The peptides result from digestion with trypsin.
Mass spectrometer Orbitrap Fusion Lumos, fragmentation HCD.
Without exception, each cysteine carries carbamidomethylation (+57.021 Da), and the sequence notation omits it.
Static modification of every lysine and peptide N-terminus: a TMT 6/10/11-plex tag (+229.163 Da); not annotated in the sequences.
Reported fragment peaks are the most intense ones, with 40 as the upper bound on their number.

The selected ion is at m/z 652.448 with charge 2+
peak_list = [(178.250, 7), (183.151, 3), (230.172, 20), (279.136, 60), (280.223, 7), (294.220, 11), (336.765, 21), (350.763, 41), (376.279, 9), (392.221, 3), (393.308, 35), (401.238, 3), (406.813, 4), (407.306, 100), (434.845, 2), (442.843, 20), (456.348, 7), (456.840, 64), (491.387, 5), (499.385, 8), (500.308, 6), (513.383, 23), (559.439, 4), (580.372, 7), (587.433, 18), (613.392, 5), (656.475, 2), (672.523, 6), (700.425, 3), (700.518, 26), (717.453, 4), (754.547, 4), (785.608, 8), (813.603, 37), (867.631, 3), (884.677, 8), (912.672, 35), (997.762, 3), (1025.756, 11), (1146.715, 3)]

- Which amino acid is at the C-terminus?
  Tyrosine (Y).

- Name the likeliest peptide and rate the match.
  * KLIVLPY (0.95)

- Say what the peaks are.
    230.172 tag ion
  279.136 y2+
  392.221 y3+
  456.840 b4++
  513.383 b5++
  559.439 a1+
  587.433 b1+
  672.523 a2+
  700.518 b2+
  785.608 a3+
  813.603 b3+
  884.677 a4+
  912.672 b4+
  997.762 a5+
  1025.756 b5+

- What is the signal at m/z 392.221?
  m/z 392.221 is y3+: the last 3 residues (LPY), charge 1+.

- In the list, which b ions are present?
  b1, b2, b3, b4 and b5.